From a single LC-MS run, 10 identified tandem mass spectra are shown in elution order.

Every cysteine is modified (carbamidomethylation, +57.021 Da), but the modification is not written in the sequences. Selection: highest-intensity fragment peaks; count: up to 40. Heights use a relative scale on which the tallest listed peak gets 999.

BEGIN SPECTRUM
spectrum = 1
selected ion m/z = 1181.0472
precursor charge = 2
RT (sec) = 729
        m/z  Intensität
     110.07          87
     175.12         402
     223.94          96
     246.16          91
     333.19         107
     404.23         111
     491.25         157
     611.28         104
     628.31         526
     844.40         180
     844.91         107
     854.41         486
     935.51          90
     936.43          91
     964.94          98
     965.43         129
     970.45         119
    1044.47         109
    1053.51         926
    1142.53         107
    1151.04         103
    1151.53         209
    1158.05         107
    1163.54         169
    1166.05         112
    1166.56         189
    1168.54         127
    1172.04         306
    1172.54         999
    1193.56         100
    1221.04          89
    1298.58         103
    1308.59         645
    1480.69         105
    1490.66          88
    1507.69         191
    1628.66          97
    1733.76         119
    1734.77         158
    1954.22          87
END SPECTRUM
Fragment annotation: 175.12 y1 +R | 246.16 y2 +A | 333.19 y3 +S | 404.23 y4 +A | 491.25 y5 +S | 628.31 y6 +H | 854.41 y8 +PE | 1053.51 y10 +AQ | 1168.54 y11 +D | 844.40 y15++ | 1193.56 b13 | 1308.59 b14 +D | 1507.69 b16 +AQ | 1733.76 b18 +PE | 611.28 y6-NH3 | 965.43 y9-NH3 | 964.94 y19-NH3++ | 1490.66 b16-NH3 | 1172.04 p-H2O++ | 1172.54 p-NH3++ | 110.07 imm H | 1734.77 b18 isotope
Best match: GLSSAGGGSPHREDAQPEHSASAR
Confidence: strong
Precursor error: -2.3 ppm

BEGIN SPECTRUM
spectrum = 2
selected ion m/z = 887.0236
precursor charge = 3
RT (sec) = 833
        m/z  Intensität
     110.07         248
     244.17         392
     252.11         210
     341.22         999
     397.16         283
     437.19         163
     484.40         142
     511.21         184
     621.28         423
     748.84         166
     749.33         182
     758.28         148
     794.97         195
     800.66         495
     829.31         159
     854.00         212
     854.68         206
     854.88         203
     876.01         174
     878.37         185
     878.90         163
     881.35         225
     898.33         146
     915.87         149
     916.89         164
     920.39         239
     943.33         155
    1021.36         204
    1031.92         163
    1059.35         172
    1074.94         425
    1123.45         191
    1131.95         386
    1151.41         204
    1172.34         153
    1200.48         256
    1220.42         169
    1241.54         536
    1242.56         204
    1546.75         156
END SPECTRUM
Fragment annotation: 244.17 y2 +PK | 341.22 y3 +P | 920.39 y8 | 1241.54 y11 +PSH | 621.28 y11++ | 748.84 y14++ +GPT | 915.87 y17++ +SCS | 1074.94 y20++ +SCA | 1131.95 y21++ +N | 1200.48 y22++ +H | 800.66 y22+++ | 854.00 y23+++ +C | 397.16 b3 +VCH | 511.21 b4 +N | 758.28 b6 +SC | 829.31 b7 +A | 1220.42 b11 | 1123.45 y21-NH3++ | 898.33 b8-H2O | 1059.35 b9-NH3 | 1151.41 b21-NH3++ | 881.35 p-NH3+++ | 252.11 int(HN) | 110.07 imm H
Best match: VCHNSCASCSGPTPSHCTACSPPK
Confidence: strong
Precursor error: -0.5 ppm

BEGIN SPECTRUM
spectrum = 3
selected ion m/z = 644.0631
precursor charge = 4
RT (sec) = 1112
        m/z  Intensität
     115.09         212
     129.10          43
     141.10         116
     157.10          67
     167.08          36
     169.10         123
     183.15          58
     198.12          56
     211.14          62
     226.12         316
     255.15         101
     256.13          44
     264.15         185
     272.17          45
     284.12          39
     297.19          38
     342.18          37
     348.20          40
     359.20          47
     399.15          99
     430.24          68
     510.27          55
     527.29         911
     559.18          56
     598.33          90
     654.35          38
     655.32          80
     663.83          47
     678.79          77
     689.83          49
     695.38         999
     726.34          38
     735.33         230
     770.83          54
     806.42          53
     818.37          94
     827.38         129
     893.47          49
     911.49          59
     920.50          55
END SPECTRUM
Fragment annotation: 272.17 y2 +PR | 359.20 y3 +S | 430.24 y4 +A | 527.29 y5 +P | 264.15 y5++ | 598.33 y6 +A | 695.38 y7 +P | 348.20 y7++ | 920.50 y9 +PQ | 211.14 b2 +LP | 654.35 b6 | 911.49 b8 +KE | 655.32 b12++ | 735.33 b13++ +C | 827.38 b15++ +PS | 255.15 y2-NH3 | 342.18 y3-NH3 | 510.27 y5-NH3 | 806.42 y8-NH3 | 893.47 b8-H2O | 818.37 b15-H2O++ | 183.15 a2 | 141.10 int(PA-CO) | 169.10 int(PA) | 198.12 int(PQ-CO) | 226.12 int(PQ) | 256.13 int(PAS) | 284.12 int(EPG) | 297.19 int(PAK) | 399.15 int(PGED) | 559.18 int(PGEDC)
Best match: LPAKEDKEPGEDCPSPQPAPASPR
Confidence: very strong
Precursor error: +0.2 ppm

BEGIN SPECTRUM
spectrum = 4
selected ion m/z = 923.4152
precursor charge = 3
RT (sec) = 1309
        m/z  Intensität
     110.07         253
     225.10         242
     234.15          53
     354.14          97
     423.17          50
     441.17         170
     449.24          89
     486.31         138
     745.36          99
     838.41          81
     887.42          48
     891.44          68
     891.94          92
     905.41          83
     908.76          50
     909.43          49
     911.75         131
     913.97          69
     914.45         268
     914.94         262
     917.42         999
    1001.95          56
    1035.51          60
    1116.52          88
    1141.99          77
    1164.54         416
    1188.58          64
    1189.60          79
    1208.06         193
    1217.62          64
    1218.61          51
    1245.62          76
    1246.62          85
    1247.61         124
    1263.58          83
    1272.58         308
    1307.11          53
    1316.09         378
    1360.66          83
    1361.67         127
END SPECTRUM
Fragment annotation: 486.31 y4 | 1217.62 y10 | 1164.54 y20++ | 1208.06 y21++ +S | 1272.58 y22++ +E | 1316.09 y23++ +S | 225.10 b2 +HS | 354.14 b3 +E | 441.17 b4 +S | 1141.99 b20++ | 1263.58 y22-H2O++ | 1307.11 y23-H2O++ | 423.17 b4-H2O | 917.42 p-H2O+++ | 110.07 imm H
Best match: HSESPGATELNMCHSNCQNKPTLR
Confidence: strong
Precursor error: +0.5 ppm

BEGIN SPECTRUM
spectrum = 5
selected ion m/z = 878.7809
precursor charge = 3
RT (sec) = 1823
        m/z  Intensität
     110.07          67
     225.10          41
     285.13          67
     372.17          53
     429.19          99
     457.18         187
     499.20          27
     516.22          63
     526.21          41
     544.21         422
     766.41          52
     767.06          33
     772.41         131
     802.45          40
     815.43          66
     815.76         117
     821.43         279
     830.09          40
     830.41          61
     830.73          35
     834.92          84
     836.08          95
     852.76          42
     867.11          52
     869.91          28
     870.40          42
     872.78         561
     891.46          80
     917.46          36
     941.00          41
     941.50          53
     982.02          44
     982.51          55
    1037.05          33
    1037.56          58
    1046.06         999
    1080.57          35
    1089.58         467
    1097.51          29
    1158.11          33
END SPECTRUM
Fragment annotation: 802.45 y7 | 917.46 y8 +D | 834.92 y15++ | 891.46 y16++ +L | 941.00 y17++ +V | 1046.06 y19++ +PI | 1089.58 y20++ +S | 1158.11 y21++ +H | 772.41 y21+++ | 821.43 y22+++ +F | 457.18 b4 | 544.21 b5 +S | 1037.05 y19-H2O++ | 1037.56 y19-NH3++ | 1080.57 y20-H2O++ | 526.21 b5-H2O | 429.19 a4 | 516.22 a5 | 872.78 p-H2O+++ | 225.10 int(HS) | 285.13 int(FH) | 372.17 int(FHS) | 110.07 imm H | 941.50 y17++ isotope
Best match: GDFHSPIVLGRPPNTEDRESPSVK
Confidence: strong
Precursor error: +0.4 ppm

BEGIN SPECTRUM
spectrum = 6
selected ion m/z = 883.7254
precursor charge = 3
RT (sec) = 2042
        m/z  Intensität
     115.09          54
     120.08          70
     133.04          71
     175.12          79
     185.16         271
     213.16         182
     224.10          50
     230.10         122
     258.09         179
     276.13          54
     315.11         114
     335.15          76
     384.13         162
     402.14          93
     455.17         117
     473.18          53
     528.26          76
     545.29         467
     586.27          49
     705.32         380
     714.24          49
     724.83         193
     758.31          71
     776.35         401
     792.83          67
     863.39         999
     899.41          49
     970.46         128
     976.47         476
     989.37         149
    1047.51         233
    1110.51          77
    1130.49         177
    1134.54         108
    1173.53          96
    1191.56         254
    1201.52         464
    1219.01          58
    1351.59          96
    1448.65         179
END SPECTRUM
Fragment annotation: 175.12 y1 +R | 335.15 y2 +C | 545.29 y4 +PI | 705.32 y5 +C | 776.35 y6 +A | 863.39 y7 +S | 976.47 y8 +L | 1047.51 y9 +A | 1134.54 y10 +S | 1191.56 y11 +G | 1351.59 y12 +C | 1448.65 y13 +P | 724.83 y13++ | 1219.01 y22++ | 213.16 b2 +LV | 970.46 b9 | 1130.49 b10 +C | 1201.52 b11 +A | 528.26 y4-NH3 | 792.83 b15-H2O++ | 185.16 a2 | 1173.53 a11 | 230.10 int(PC-CO) | 258.09 int(PC) | 276.13 int(FQ) | 315.11 int(PCG) | 402.14 int(PCGS) | 473.18 int(PCGSA) | 586.27 int(PCGSAL) | 120.08 imm F | 133.04 imm C(cam)
Best match: LVFQCGHGACAPCGSALSACPICR
Confidence: very strong
Precursor error: +0.2 ppm

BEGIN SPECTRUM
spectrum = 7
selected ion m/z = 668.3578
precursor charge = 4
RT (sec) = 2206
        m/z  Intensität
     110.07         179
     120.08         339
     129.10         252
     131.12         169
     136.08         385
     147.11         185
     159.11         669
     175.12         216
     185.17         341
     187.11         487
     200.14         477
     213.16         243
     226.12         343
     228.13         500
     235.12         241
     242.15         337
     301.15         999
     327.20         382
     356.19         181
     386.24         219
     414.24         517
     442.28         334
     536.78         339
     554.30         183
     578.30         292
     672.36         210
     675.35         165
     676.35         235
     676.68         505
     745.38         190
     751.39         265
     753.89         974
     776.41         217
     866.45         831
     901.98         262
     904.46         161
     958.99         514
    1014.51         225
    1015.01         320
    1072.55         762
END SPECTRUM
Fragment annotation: 175.12 y1 +R | 675.35 y5 | 776.41 y6 +T | 904.46 y7 +Q | 1072.55 y9 +PA | 536.78 y9++ | 753.89 y13++ | 866.45 y15++ +PQ | 901.98 y16++ +A | 958.99 y17++ +N | 187.11 b2 +SV | 301.15 b3 +N | 414.24 b4 +L | 745.38 y13-NH3++ | 1014.51 y18-NH3++ | 159.11 a2 | 386.24 a4 | 185.17 int(LV-CO) | 200.14 int(NL-CO) | 213.16 int(LV) | 226.12 int(PQ) | 228.13 int(NL) | 235.12 int(PH) | 242.15 int(LQ) | 327.20 int(VNL) | 356.19 int(LQN) | 110.07 imm H | 136.08 imm Y | 1015.01 y18-NH3++ isotope
Best match: SVNLVLQNAPQPHSLPAQTSHYLR
Confidence: very strong
Precursor error: -0.6 ppm

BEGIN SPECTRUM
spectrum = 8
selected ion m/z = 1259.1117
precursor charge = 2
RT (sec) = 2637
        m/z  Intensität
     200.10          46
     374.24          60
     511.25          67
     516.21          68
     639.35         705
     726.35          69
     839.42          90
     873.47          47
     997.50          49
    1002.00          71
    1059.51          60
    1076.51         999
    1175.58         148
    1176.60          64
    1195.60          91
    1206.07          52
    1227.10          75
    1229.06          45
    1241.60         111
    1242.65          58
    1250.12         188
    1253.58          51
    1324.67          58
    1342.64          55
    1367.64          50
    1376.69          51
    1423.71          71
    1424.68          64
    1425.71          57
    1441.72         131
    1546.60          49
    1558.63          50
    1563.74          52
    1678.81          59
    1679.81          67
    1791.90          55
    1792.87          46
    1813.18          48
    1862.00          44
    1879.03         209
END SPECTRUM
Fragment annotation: 374.24 y3 +NIK | 1076.51 y10 | 1175.58 y11 +V | 1678.81 y16 | 1791.90 y17 +L | 200.10 b2 +AQ | 516.21 b5 +NSD | 726.35 b7 +PI | 839.42 b8 +L | 1342.64 b13 | 1441.72 b14 +V | 1423.71 b14-H2O | 1424.68 b14-NH3 | 1250.12 p-H2O++ | 1679.81 y16 isotope
Best match: AQNSDPILDTSSLVPGCSSVDNIK
Confidence: strong
Precursor error: +1.0 ppm

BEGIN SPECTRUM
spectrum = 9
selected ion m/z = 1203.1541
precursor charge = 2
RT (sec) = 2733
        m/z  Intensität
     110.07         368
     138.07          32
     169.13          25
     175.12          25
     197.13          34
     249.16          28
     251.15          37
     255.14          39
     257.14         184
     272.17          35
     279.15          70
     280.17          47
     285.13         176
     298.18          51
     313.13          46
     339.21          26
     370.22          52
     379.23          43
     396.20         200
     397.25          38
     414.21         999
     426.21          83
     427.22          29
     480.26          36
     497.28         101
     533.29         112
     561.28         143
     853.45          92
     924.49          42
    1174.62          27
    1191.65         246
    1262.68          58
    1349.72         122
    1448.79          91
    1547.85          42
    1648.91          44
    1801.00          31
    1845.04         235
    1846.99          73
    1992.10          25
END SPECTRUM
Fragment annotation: 175.12 y1 +R | 272.17 y2 +P | 497.28 y5 +PGA | 853.45 y9 | 924.49 y10 +A | 1191.65 y13 +PGL | 1262.68 y14 +A | 1349.72 y15 +S | 1448.79 y16 +V | 1547.85 y17 +V | 1648.91 y18 +T | 1845.04 y20 +PV | 1992.10 y21 +F | 414.21 b3 +YIH | 561.28 b4 +F | 255.14 y2-NH3 | 480.26 y5-NH3 | 1174.62 y13-NH3 | 396.20 b3-H2O | 249.16 a2 | 533.29 a4 | 169.13 int(PV-CO) | 197.13 int(PV) | 251.15 int(IH) | 257.14 int(HF-CO) | 280.17 int(PVT-H2O) | 285.13 int(HF) | 298.18 int(PVT) | 339.21 int(APGL) | 110.07 imm H
Best match: YIHFPVTVVSAPGLAPSATPGAPR
Confidence: very strong
Precursor error: +1.4 ppm

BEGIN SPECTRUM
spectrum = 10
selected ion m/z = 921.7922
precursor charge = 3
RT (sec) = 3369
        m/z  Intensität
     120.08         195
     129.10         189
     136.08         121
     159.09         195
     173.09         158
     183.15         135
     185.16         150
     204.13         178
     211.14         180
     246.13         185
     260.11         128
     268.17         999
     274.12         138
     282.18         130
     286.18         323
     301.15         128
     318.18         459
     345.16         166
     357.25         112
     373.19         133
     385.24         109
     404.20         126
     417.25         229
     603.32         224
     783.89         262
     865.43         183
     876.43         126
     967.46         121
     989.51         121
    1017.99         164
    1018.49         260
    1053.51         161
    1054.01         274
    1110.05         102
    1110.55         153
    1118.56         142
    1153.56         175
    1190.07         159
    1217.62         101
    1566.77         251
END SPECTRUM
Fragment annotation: 204.13 y2 +GK | 318.18 y3 +N | 417.25 y4 +V | 603.32 y5 +W | 876.43 y7 +SW | 989.51 y8 +L | 1118.56 y9 +E | 1217.62 y10 +V | 1566.77 y13 +PDH | 783.89 y13++ | 865.43 y14++ +Y | 967.46 y16++ +GF | 1017.99 y17++ +T | 1053.51 y18++ +A | 1110.05 y19++ +L | 1190.07 y20++ +C | 173.09 b2 +AT | 286.18 b3 +L | 385.24 b4 +V | 129.10 y1-H2O | 301.15 y3-NH3 | 268.17 b3-H2O | 357.25 a4 | 246.13 int(CL-CO) | 260.11 int(VC) | 274.12 int(CL) | 345.16 int(CLA) | 373.19 int(LVC) | 120.08 imm F | 136.08 imm Y | 159.09 imm W | 1018.49 y17++ isotope | 1054.01 y18++ isotope | 1110.55 y19++ isotope
Best match: ATLVCLATGFYPDHVELSWWVNGK
Confidence: very strong
Precursor error: +0.8 ppm

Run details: The method of fragmentation was HCD. These are synthetic peptides, not a digest.